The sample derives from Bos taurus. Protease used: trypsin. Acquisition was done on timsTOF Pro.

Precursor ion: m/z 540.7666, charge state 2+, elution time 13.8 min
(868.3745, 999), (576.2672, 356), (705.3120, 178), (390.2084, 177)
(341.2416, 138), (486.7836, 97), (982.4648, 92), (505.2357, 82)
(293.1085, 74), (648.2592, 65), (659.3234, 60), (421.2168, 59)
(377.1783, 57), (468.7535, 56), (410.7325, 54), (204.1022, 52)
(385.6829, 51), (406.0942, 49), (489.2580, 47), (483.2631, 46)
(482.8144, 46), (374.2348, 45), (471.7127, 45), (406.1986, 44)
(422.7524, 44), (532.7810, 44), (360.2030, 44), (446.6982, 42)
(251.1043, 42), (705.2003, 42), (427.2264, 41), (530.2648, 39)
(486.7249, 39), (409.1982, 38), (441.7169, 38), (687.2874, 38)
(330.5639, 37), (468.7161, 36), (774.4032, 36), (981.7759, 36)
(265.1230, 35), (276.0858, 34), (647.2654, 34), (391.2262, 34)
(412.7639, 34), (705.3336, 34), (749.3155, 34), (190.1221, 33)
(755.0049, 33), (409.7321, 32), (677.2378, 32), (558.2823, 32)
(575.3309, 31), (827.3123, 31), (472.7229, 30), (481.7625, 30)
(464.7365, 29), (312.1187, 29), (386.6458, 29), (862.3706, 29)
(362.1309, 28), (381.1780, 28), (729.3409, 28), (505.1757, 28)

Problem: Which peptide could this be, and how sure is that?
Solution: VIYEADQSR (near certain, 99%)

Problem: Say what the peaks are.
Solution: 390.2084 (y3 +QSR); 505.2357 (y4 +D); 576.2672 (y5 +A); 705.3120 (y6 +E); 868.3745 (y7 +Y); 558.2823 (b5-H2O)

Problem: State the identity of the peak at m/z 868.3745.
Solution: m/z 868.3745 corresponds to y7, i.e. the last 7 residues (YEADQSR), charge 1+.